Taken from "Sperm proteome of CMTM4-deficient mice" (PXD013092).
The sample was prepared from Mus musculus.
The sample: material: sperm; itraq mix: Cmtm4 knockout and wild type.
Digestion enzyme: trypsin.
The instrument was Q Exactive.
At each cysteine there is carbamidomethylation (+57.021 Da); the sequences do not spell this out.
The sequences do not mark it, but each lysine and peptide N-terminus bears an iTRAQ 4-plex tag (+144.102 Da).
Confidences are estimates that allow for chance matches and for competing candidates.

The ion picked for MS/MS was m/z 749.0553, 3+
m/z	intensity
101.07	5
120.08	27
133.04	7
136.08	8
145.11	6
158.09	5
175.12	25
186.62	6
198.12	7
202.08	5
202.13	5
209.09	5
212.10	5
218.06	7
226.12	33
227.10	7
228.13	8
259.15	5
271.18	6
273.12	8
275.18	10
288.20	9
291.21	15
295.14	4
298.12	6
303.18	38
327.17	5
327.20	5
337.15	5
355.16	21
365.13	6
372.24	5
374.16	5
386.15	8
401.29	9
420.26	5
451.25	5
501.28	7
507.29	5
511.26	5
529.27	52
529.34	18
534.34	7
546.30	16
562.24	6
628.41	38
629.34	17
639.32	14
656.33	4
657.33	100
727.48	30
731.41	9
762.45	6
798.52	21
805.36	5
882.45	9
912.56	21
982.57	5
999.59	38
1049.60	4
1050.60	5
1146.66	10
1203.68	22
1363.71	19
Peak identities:
175.12,y1 +R
288.20,y2 +L
401.29,y3 +I
529.34,y4 +Q
628.41,y5 +V
727.48,y6 +V
798.52,y7 +A
912.56,y8 +N
999.59,y9 +S
1146.66,y10 +F
1203.68,y11 +G
1363.71,y12 +C
202.13,b1 +G
303.18,b2 +T
529.27,b4 +PE
657.33,b5 +Q
882.45,b7 +PQ
158.09,y1-NH3
271.18,y2-NH3
982.57,y9-NH3
511.26,b4-H2O
639.32,b5-H2O
275.18,a2
372.24,a3
501.28,a4
629.34,a5
198.12,internal QP-CO
202.08,internal SN
209.09,internal PE-H2O
218.06,internal CG
226.12,internal QP
227.10,internal PE
228.13,internal VQ
273.12,internal SNA
327.20,internal VVQ
337.15,internal PEQ-H2O
355.16,internal PEQ
365.13,internal CGF
386.15,internal PQC
101.07,imm. Q
120.08,imm. F
133.04,imm. C(cam)
145.11,intact tag
Proposed sequence: GTPEQPQCGFSNAVVQILR
Assignment confidence: confident, 99%
Could also be: none found
Precursor error: -0.1 ppm | Bonds covered: 16 of 18 | Protein's organism: Mus musculus | Observed mass: 2244.144 Da | Order not shown by the fragments: P3-E4, P6-Q7